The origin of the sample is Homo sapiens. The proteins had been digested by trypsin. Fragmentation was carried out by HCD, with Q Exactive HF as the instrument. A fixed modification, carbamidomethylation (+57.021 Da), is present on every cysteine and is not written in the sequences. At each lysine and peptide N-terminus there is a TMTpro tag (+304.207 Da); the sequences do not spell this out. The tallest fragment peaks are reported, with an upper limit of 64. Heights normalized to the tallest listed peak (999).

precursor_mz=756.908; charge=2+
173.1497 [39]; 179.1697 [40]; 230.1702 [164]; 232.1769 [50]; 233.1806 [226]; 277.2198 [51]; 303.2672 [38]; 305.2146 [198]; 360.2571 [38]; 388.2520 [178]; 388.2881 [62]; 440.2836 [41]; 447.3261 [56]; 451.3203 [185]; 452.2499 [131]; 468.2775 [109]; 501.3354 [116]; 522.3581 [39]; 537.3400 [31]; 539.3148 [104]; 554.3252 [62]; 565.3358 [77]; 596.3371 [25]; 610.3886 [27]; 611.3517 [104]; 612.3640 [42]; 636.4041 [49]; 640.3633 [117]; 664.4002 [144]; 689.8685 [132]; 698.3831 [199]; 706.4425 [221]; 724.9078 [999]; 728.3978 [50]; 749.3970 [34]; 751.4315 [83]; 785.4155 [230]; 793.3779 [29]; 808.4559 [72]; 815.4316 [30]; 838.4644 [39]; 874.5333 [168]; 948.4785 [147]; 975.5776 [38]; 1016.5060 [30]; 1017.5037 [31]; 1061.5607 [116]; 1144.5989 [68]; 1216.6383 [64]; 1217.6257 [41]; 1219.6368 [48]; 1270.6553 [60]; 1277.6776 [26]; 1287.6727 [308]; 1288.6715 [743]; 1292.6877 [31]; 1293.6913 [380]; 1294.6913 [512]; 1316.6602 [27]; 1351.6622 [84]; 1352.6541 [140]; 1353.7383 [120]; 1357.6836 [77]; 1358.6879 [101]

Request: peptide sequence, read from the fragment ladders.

Precursor m/z 756.908, charge 2+, neutral mass 1511.801 Da.

The y series goes from the C-terminus, and its starting value is water plus a proton (19.018):
y1 451.3203: +432.3025 = K(+304.21)
y2 611.3517: +160.0314 = C(+57.02)
y3 698.3831: +87.0314 = S
y4 785.4155: +87.0324 = S
y5 948.4785: +163.0630 = Y
y6 1061.5607: +113.0822 = L/I
Subtract the last y ion from the whole peptide (MH+): 451.25 = M(+15.99) with the terminal +304.21

b series read N-terminus first; origin at a proton (1.007):
b1 452.2499: +451.2426 = M(+15.99) with the terminal +304.21
b2 565.3358: +113.0859 = L/I
b3 728.3978: +163.0620 = Y
b4 815.4316: +87.0338 = S
Going from the last b ion to the whole peptide (MH+ minus water): 679.37 = a stretch of undetermined residues

The match is M[+15.9949]LYSSCK (calculated mass 1511.797 Da). The masses do not tell L from I, so that choice is not read from the ladders.

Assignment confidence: 99%
Identified fragments: 305.2146 intact tag, 451.3203 y1, 452.2499 b1, 501.3354 b2-CH4SO, 537.3400 a2, 565.3358 b2, 611.3517 y2, 664.4002 b3-CH4SO, 698.3831 y3, 724.9078 parent-CH4SO++, 728.3978 b3, 751.4315 b4-CH4SO, 785.4155 y4, 815.4316 b4, 838.4644 b5-CH4SO, 948.4785 y5, 1061.5607 y6
Another precursor seems to contribute: YATPAPSAK, 2+, precursor 757.45. Ions: 522.3581 y2, 539.3148 b2, 640.3633 b3, 706.4425 y4, 808.4559 b5, 874.5333 y6, 975.5776 y7